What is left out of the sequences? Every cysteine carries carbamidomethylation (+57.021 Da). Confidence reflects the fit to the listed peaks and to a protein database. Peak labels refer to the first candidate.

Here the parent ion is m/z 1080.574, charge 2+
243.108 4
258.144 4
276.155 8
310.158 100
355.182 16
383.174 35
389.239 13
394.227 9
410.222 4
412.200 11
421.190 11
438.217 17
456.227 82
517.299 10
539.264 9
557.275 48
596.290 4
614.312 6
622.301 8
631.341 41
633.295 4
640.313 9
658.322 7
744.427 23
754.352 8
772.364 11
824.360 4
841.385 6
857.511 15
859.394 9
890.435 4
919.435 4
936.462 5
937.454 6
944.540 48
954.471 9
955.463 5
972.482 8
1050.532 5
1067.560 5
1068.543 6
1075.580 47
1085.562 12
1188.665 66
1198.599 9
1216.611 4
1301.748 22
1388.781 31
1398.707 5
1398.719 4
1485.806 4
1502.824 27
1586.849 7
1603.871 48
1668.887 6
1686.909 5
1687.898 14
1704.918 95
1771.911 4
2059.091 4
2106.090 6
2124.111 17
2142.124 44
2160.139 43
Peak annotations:
1704.918 y15
456.227 b2
1188.665 y10
557.275 b3
944.540 y8
1603.871 y14
1075.580 y9
2160.139 precursor
631.341 y5
1388.781 y12
1502.824 y13
744.427 y6
1301.748 y11
438.217 b2-H2O
857.511 y7
1687.898 y15-NH3
389.239 y3
1085.562 b8
772.364 b5
517.299 y4
640.313 b4-H2O
859.394 b6
1198.599 b9-H2O
539.264 b3-H2O
954.471 b7-H2O
754.352 b5-H2O
972.482 b7
276.155 y2
1586.849 y14-NH3
658.322 b4
614.312 y5-NH3
1068.543 b8-NH3
841.385 b6-H2O
1686.909 y15-H2O
955.463 b7-NH3
1067.560 b8-H2O
1398.707 b11-H2O
258.144 y2-H2O
1485.806 y13-NH3
1771.911 b14
2059.091 y16
1216.611 b9
243.108 int(NQ)
Proposed sequence: TK(bio)TTNSILMSLINQLEK [0.90]
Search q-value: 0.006; Neutral mass: 2159.133 Da

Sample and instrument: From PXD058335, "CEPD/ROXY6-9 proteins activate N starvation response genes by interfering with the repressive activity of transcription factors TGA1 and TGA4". Species of origin: Arabidopsis thaliana. Conditions of this sample: strain: Col-0; material: root; treatment: biotin 150 µM, 1 h; extract: streptavidin pull-down of biotinylated proteins. Enzyme: trypsin. Measurements were performed with Q Exactive HF as the instrument. Processing: isotope clusters collapsed and converted to charge 1; other peaks left as measured.